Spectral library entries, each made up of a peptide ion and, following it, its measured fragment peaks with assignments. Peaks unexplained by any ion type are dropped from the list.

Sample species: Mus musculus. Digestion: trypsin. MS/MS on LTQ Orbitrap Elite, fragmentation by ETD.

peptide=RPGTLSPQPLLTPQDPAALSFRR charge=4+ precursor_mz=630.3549
726.428 <100> c7
328.210 <92> c3
542.343 <85> c5
897.495 <76> z16++
1096.604 <71> z20++
1181.169 <62> c22++
1177.710 <55> c11
315.202 <53> z2
429.259 <53> c4
271.189 <53> c2
671.856 <51> z12++
159.101 <48> z1
989.543 <47> z18++
1103.111 <42> c21++
1046.083 <42> z19++
1794.993 <32> z16+H
1125.123 <32> z21++
1343.709 <24> z12+H
951.537 <22> c9
728.404 <22> z13++
1064.623 <21> c10
1979.073 <18> z18+H
752.439 <17> c14++
784.939 <17> z14++
1016.537 <15> z9
1029.576 <15> c20++
462.274 <13> z3
175.121 <9> y1
1456.800 <8> z13+H
549.305 <7> z4
929.524 <6> c18++
733.430 <6> z6
662.389 <6> z5
Reliability: confident, 99%

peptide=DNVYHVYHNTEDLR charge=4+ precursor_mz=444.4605
523.248 <100> c8++
731.345 <73> z6
809.373 <70> c13++
159.101 <60> z1
509.234 <57> c4
634.300 <53> z10++
646.298 <32> c5
346.174 <30> c3
387.213 <27> z3
695.316 <21> c11++
617.304 <20> z5
715.833 <19> z11++
630.797 <18> c10++
747.362 <17> y6
565.771 <15> z9++
745.362 <13> c6
1045.482 <13> c8
516.250 <12> z4
908.430 <10> c7
Reliability: confident, 99%

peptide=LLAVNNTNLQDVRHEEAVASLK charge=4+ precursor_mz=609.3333
414.309 <100> c4
1011.511 <100> z18++
734.915 <94> c13++
1098.625 <89> c10
572.354 <86> z6
932.490 <85> c16++
331.211 <80> z3
846.944 <77> z15++
528.351 <75> c5
743.443 <71> c7
967.499 <71> z9
1053.053 <68> c19++
867.965 <67> c15++
954.488 <64> z17++
830.443 <64> z8
701.398 <64> z7
857.483 <63> c8
669.354 <61> z12++
789.923 <59> z14++
983.519 <58> y9
1153.115 <49> c21++
897.464 <48> z16++
642.396 <47> c6
1096.567 <44> c20++
1017.542 <40> c18++
1338.712 <36> z12+H
402.251 <32> z4
347.230 <31> y3
733.382 <30> z13++
244.178 <27> z2
968.014 <25> c17++
1312.734 <22> c12
1693.893 <21> z15+H
970.568 <19> c9
244.204 <19> c2
611.841 <18> z11++
501.321 <17> z5
562.308 <16> z10++
1468.810 <15> c13
Reliability: confident, 99%

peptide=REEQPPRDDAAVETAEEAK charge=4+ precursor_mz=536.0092
842.412 <100> c15++ isotope
460.218 <100> z4
1006.472 <87> c18++
513.260 <84> c8++
841.909 <75> c15++
570.774 <57> c9++
432.220 <55> c3
1117.520 <55> z11
455.748 <53> c7++
531.257 <46> z5
856.406 <45> z16++ isotope
806.394 <40> c14++
970.953 <31> c17++
1002.492 <29> z10
985.460 <29> z18++ isotope
855.907 <27> z16++
331.176 <25> z3
559.262 <25> z11++
1232.542 <24> z12
202.132 <22> z2
906.426 <22> c16++
984.957 <20> z18++
755.873 <18> c13++
632.303 <18> z6
920.435 <17> z17++
648.323 <17> y6
147.113 <15> y1
Reliability: confident, 99%